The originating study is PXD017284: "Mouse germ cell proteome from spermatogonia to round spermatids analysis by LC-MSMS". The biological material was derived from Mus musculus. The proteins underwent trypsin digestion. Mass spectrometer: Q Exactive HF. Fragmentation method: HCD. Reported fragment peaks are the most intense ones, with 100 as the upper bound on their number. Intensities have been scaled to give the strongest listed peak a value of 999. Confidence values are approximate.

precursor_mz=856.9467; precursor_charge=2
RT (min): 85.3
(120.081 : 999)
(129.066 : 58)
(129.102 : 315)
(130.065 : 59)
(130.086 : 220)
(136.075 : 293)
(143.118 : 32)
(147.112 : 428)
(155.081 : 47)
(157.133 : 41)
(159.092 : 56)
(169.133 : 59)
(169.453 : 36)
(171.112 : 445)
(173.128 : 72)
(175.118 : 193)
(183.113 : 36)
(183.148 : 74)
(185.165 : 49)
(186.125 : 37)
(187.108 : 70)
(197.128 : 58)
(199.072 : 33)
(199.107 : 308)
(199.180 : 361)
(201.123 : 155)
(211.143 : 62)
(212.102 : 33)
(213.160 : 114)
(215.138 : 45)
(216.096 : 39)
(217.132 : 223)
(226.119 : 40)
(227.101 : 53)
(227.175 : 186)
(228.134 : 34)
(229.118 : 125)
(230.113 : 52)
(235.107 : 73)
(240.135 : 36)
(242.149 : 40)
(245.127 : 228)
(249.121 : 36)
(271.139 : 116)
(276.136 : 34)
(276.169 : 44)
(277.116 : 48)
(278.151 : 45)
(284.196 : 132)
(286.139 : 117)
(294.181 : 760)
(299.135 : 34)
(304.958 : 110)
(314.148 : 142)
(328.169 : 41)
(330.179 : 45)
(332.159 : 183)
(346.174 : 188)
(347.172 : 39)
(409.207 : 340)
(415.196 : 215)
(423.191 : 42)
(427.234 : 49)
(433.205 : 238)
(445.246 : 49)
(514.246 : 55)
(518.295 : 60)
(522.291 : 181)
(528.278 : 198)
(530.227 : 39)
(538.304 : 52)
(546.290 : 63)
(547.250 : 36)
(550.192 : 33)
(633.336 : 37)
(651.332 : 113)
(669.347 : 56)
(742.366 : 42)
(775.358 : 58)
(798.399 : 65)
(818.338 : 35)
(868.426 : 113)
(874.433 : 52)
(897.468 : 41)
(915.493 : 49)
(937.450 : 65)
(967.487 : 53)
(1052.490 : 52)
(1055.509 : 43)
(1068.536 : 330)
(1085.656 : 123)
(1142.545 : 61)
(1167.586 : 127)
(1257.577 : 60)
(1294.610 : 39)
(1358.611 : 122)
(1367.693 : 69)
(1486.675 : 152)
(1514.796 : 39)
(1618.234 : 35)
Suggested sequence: TPFSLVGNVFELN[+0.9840]FK
Posterior probability: 99%
PTMs: deamidation on N13; Calculated mass: 1711.8821 Da; Intensity explained: 62%; Bond coverage: 12 of 14; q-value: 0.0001; Source protein: Dolichyl-diphosphooligosaccharide--protein glycosyltransferase subunit 2 (Rpn2, Q9DBG6); Order not fixed by the main ion series: T1-P2, G7-N8
Fragment matches:
* 147.112 = y1
* 294.181 = y2
* 409.207 = y3
* 522.291 = y4
* 651.332 = y5
* 798.399 = y6
* 897.468 = y7
* 1068.536 = y9
* 1514.796 = y13
* 199.107 = b2
* 346.174 = b3
* 433.205 = b4
* 546.290 = b5
* 915.493 = b9
* 129.102 = y1-18
* 130.086 = y1-17
* 276.169 = y2-18
* 415.196 = b4-18
* 528.278 = b5-18
* 171.112 = a2
* 518.295 = a5
* 173.128 = SL-28 internal
* 183.113 = SL-18 internal
* 185.165 = LV-28 internal
* 201.123 = SL internal
* 213.160 = LV internal
* 217.132 = PF-28 internal
* 229.118 = LN[+0.9840] internal
* 235.107 = FS internal
* 245.127 = PF internal
* 249.121 = FE-28 internal
* 271.139 = VGN internal
* 277.116 = FE internal
* 314.148 = PFS-18 internal
* 332.159 = PFS internal
* 445.246 = PFSL internal
* 120.081 = F immonium